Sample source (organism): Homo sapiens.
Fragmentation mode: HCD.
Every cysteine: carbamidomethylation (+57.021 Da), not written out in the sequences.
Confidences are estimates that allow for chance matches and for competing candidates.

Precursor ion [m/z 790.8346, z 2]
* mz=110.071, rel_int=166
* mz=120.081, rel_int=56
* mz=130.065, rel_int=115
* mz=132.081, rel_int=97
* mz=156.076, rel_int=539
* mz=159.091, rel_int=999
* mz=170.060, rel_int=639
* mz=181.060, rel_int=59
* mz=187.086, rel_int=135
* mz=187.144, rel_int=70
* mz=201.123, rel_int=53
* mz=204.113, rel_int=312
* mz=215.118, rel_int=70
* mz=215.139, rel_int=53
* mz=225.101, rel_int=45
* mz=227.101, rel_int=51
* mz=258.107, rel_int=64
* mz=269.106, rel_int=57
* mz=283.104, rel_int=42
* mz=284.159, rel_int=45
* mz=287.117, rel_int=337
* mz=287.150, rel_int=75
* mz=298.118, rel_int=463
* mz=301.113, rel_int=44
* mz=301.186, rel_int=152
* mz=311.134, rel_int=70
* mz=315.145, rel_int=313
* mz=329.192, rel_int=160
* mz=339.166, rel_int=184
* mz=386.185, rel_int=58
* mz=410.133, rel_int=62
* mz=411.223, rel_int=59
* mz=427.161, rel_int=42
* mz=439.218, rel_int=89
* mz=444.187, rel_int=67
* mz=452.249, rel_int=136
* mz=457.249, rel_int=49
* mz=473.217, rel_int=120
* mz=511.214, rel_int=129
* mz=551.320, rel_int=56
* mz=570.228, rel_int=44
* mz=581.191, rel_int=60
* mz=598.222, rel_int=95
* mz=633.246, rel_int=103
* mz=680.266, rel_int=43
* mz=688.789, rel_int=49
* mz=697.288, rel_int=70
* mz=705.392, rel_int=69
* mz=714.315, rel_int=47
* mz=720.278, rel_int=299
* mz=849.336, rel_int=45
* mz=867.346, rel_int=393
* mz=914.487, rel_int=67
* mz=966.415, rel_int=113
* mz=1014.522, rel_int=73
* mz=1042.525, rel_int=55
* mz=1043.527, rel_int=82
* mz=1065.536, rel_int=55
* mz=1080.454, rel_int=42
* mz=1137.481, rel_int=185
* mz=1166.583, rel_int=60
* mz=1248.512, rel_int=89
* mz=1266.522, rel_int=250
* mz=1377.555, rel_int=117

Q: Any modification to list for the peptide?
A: No, nothing to report.

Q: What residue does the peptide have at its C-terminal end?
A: The residue is histidine (H).

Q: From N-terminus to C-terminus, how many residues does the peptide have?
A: Number of residues: 13.

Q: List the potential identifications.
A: WQEGNVFSCSVMH
Est. probability: 0.99

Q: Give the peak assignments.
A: imm(W) = 159.091, y1 = 156.076, b2-NH3 = 298.118, y7 = 867.346, y2 = 287.117, b2 = 315.145, y6 = 720.278, y11 = 1266.522, y10 = 1137.481, imm(H) = 110.071, y4 = 473.217, y12-NH3 = 1377.555, y8 = 966.415, y5 = 633.246, b5-NH3 = 598.222, y11-H2O = 1248.512, a2 = 287.150, b6-NH3 = 697.288, b3 = 444.187, internal QE = 258.107, y3 = 386.185, y2-H2O = 269.106, imm(F) = 120.081, y12-H2O++ = 688.789, b6 = 714.315, y7-H2O = 849.336, internal EGN = 301.113, y9 = 1080.454, b3-NH3 = 427.161, internal EGN-H2O = 283.104

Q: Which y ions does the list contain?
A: y1, y2, y3, y4, y5, y6, y7, y8, y9, y10 and y11.

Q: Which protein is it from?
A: Immunoglobulin heavy constant gamma 4 (IGHG4, P01861), residues 297 to 309.

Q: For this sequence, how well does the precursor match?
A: Against the calculated m/z of 790.8347, the error is -0.1 ppm.